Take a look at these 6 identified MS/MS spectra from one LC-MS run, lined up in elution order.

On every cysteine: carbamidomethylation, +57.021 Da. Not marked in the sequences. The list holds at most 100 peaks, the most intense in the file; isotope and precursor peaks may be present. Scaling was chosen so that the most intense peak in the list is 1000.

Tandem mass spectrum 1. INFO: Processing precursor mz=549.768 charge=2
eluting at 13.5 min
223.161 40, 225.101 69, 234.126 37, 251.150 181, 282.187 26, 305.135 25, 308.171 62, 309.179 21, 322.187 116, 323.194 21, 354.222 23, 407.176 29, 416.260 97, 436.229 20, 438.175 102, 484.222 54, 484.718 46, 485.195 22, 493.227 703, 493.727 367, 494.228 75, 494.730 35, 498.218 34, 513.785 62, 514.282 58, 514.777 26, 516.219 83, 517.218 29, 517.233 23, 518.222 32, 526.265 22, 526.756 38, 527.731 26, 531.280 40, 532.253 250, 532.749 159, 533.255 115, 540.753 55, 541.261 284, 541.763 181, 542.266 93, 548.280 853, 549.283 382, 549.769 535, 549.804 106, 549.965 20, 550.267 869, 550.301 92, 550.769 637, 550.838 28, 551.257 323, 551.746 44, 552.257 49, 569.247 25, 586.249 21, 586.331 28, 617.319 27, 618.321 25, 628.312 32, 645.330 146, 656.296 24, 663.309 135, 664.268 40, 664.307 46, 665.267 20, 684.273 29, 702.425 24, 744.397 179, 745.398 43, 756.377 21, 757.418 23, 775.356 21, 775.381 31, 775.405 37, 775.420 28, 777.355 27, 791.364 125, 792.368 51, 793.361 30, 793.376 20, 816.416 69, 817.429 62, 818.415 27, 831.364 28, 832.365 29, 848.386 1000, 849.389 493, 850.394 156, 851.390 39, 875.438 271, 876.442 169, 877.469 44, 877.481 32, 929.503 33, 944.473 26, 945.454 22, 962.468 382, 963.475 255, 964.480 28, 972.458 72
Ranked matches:
1. LHGQDPEFR (confidence 99%)
Molecular formula: C48H71N15O15 | Theoretical neutral mass: 1097.5254 Da | Cleavages seen: 5 of 8 | Residues whose order the peaks leave open: D5-E7, F8-R9
Fragment ions: 322.187: y2; 663.309: y5; 791.364: y6; 848.386: y7; 493.227: y8++; 251.150: b2; 308.171: b3; 436.229: b4; 777.355: b7; 831.364: y7-NH3; 484.222: y8-H2O++; 541.261: prec-NH3++; 549.769: prec++; 438.175: int(HGQD); 323.194: y2 iso1; 493.727: y8++ iso1; 494.228: y8++ iso2; 494.730: y8++ iso3; 541.763: prec-NH3++ iso1; 542.266: prec-NH3++ iso2; 664.307: y5 iso1; 792.368: y6 iso1; 793.376: y6 iso2; 832.365: y7-NH3 iso1; 849.389: y7 iso1; 850.394: y7 iso2; 851.390: y7 iso3

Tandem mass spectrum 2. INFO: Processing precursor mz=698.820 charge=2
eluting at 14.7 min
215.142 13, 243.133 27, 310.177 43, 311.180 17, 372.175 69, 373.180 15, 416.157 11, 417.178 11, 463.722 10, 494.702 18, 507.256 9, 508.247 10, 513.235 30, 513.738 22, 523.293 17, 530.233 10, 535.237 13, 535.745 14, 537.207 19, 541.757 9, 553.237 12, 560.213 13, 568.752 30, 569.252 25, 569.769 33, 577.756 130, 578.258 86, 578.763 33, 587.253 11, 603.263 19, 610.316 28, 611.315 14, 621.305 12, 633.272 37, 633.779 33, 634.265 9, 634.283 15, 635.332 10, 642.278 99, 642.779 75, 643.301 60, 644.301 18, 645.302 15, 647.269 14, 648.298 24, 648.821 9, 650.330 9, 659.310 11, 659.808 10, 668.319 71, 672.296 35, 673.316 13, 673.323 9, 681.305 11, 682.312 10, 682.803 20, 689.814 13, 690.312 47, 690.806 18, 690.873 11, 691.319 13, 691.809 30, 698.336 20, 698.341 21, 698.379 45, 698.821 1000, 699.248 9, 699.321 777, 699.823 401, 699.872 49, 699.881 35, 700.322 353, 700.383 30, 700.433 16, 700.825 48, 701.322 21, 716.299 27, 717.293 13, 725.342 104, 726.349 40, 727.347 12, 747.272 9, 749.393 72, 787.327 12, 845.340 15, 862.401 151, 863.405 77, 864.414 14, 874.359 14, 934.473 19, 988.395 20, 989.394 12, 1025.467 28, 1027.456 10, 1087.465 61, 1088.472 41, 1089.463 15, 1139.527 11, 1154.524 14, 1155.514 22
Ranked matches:
1. LEEYHDSNVYK (confidence 99%)
Molecular formula: C62H89N15O22 | Theoretical neutral mass: 1395.6307 Da | Cleavages seen: 9 of 10 | Residues whose order the peaks leave open: Y10-K11
Fragment ions: 310.177: y2; 610.316: y5; 725.342: y6; 862.401: y7; 1025.467: y8; 513.235: y8++; 577.756: y9++; 642.278: y10++; 243.133: b2; 372.175: b3; 535.237: b4; 672.296: b5; 787.327: b6; 874.359: b7; 988.395: b8; 494.702: b8++; 1087.465: b9; 568.752: y9-H2O++; 633.272: y10-H2O++; 644.301: a5; 689.814: prec-H2O++; 690.312: prec-NH3++; 698.821: prec++; 416.157: int(YHD); 311.180: y2 iso1; 373.180: b3 iso1; 513.738: y8++ iso1; 569.252: y9-H2O++ iso1; 578.258: y9++ iso1; 578.763: y9++ iso2; 611.315: y5 iso1; 633.779: y10-H2O++ iso1; 634.283: y10-H2O++ iso2; 642.779: y10++ iso1; 645.302: a5 iso1; 699.321: prec++ iso1; 699.823: prec++ iso2; 700.322: prec++ iso3; 726.349: y6 iso1; 727.347: y6 iso2; 863.405: y7 iso1; 864.414: y7 iso2; 989.394: b8 iso1; 1088.472: b9 iso1

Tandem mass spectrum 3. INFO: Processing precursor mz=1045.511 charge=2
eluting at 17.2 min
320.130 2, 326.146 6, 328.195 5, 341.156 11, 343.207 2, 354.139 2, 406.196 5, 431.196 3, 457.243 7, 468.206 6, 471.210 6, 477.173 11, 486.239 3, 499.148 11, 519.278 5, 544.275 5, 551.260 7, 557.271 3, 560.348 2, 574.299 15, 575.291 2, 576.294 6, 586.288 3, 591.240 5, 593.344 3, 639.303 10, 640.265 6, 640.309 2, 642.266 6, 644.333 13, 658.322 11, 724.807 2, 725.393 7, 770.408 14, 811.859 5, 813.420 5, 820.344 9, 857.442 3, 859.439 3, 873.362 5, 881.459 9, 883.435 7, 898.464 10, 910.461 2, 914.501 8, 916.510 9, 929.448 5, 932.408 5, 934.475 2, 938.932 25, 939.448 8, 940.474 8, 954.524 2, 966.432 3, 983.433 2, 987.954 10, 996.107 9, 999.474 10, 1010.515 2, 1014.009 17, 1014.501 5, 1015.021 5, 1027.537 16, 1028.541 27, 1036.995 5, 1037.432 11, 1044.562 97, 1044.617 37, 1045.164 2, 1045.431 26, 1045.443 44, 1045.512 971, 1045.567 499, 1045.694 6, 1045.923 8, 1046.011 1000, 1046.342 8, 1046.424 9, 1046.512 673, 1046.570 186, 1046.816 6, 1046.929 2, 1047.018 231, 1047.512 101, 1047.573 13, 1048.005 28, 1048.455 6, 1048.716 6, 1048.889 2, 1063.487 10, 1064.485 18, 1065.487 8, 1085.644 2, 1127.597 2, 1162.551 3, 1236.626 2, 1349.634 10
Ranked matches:
1. ITKDDAVNAVPSM(+15.99)GTPTGGSR (confidence 90%)
Molecular formula: C85H144N26O33S | Theoretical neutral mass: 2089.0110 Da | Cleavages seen: 6 of 20 | Residues whose order the peaks leave open: I1-A6, V7-N8, S12-T15, P16-R21
Fragment ions: 574.299: y6; 966.432: y10; 1063.487: y11; 1162.551: y12; 644.333: b6; 857.442: b8; 1027.537: b10; 557.271: y6-NH3; 658.322: y7-NH3; 929.448: y19-H2O++; 725.393: b7-H2O; 910.461: b9-H2O; 1010.515: b10-NH3; 1036.995: prec-NH3++; 1045.512: prec++

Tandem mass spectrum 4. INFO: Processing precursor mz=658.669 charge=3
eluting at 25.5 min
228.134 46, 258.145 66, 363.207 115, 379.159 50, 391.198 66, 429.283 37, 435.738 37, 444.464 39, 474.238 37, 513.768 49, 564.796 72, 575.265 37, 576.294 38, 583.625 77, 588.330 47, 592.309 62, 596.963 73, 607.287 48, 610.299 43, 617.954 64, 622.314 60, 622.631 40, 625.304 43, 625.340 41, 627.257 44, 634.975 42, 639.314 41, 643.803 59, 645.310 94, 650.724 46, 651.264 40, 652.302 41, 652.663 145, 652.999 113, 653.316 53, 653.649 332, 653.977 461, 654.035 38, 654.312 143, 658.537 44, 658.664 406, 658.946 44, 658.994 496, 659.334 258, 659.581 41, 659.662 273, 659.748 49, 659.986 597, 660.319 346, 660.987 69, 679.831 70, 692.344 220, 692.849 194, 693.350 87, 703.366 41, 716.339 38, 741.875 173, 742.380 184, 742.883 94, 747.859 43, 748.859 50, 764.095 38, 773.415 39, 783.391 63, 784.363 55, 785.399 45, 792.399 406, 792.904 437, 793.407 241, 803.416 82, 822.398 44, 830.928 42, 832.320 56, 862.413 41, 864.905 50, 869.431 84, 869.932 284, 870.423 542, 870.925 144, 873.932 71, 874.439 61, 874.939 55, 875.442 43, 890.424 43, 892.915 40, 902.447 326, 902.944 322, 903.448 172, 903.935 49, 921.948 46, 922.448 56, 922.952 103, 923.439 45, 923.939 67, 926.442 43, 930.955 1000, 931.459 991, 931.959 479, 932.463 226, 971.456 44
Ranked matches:
1. IGGYTVSLNHENTLAGAEK (confidence 99%)
Molecular formula: C85H136N24O30 | Theoretical neutral mass: 1972.9854 Da | Cleavages seen: 8 of 18 | Residues whose order the peaks leave open: S7-E11, N12-T13, L14-K19
Fragment ions: 588.330: y6; 803.416: y8; 692.344: y13++; 741.875: y14++; 792.399: y15++; 873.932: y16++; 902.447: y17++; 930.955: y18++; 228.134: b3; 391.198: b4; 258.145: y2-H2O; 785.399: y8-H2O; 783.391: y15-H2O++; 921.948: y18-H2O++; 922.448: y18-NH3++; 474.238: b5-H2O; 773.415: b8-H2O; 652.663: prec-H2O+++; 658.664: prec+++; 379.159: int(GGYT); 652.999: prec-H2O+++ iso1; 658.994: prec+++ iso1; 659.334: prec+++ iso2; 692.849: y13++ iso1; 693.350: y13++ iso2; 742.380: y14++ iso1; 742.883: y14++ iso2; 792.904: y15++ iso1; 793.407: y15++ iso2; 874.439: y16++ iso1; 874.939: y16++ iso2; 875.442: y16++ iso3; 902.944: y17++ iso1; 903.448: y17++ iso2; 922.952: y18-NH3++ iso1; 931.459: y18++ iso1; 931.959: y18++ iso2; 932.463: y18++ iso3

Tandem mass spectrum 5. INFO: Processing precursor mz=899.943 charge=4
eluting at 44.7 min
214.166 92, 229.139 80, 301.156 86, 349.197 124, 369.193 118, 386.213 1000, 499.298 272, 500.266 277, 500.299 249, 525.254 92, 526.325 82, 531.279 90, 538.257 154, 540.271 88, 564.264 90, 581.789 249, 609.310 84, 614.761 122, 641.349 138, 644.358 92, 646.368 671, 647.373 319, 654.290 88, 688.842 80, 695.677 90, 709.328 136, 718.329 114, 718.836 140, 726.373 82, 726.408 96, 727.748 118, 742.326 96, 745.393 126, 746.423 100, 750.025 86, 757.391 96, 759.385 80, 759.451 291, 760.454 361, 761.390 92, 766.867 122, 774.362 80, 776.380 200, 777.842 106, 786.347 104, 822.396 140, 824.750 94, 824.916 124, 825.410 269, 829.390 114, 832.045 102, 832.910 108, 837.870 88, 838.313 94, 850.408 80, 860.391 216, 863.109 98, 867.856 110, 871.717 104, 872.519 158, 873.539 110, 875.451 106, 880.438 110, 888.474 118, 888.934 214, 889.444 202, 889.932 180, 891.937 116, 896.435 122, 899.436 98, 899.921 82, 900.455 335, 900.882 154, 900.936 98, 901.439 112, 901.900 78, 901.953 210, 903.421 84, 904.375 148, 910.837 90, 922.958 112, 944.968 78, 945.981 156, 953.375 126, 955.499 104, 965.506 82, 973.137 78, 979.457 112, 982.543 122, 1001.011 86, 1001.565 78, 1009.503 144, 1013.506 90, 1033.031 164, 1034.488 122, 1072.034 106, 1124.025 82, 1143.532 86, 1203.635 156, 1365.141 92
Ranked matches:
1. AFEHQHLGEIGESLVQLQDDFDSELLFIPNR (confidence 90%)
Molecular formula: C161H242N42O52 | Theoretical neutral mass: 3595.7583 Da | Cleavages seen: 11 of 30 | Residues whose order the peaks leave open: A1-I10, G11-S13, L14-L17, Q18-D20, D22-S23, P29-R31
Fragment ions: 386.213: y3; 499.298: y4; 646.368: y5; 759.451: y6; 872.519: y7; 1001.565: y8; 1203.635: y10; 581.789: b10++; 718.329: b13++; 944.968: b17++; 1124.025: b20++; 369.193: y3-NH3; 903.421: b8-NH3; 709.328: b13-H2O++; 647.373: y5 iso1; 718.836: b13++ iso1

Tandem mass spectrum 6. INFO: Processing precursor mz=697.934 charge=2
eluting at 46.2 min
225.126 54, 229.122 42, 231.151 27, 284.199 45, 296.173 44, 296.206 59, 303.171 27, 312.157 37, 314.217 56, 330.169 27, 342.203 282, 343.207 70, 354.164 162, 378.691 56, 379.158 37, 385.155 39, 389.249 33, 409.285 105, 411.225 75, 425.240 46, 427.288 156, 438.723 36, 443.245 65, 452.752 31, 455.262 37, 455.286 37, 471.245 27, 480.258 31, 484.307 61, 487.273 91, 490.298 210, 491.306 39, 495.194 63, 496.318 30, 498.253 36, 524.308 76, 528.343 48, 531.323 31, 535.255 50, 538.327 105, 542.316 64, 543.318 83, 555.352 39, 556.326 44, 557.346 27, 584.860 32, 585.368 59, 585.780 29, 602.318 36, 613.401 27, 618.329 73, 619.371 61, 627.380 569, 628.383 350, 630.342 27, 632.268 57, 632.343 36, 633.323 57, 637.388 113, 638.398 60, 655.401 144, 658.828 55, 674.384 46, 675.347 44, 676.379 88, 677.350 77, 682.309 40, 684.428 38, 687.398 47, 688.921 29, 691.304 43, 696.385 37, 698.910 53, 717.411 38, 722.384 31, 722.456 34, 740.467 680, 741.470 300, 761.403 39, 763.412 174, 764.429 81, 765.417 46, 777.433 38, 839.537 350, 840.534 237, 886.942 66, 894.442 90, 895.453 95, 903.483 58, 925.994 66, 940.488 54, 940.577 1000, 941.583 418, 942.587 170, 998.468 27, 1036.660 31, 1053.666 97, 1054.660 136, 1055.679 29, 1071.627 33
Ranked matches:
1. IDIITVLPELLR (confidence 99%)
Molecular formula: C65H115N15O18 | Theoretical neutral mass: 1393.8545 Da | Cleavages seen: 6 of 11 | Residues whose order the peaks leave open: I1-D2, P8-R12
Fragment ions: 627.380: y5; 740.467: y6; 839.537: y7; 940.577: y8; 1053.666: y9; 229.122: b2; 342.203: b3; 455.286: b4; 556.326: b5; 655.401: b6; 722.456: y6-H2O; 538.327: b5-H2O; 637.388: b6-H2O; 427.288: a4; 688.921: prec-H2O++; 343.207: b3 iso1; 628.383: y5 iso1; 741.470: y6 iso1; 840.534: y7 iso1; 941.583: y8 iso1; 942.587: y8 iso2

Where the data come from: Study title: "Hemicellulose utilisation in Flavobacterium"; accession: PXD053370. Sample origin: Flavobacterium sp. F52. Sample details: strain: DSM2064 (UW101); material: whole cells; medium: minimal A medium with xyloglucan. The peptides result from digestion with trypsin. Data acquired on Orbitrap Fusion.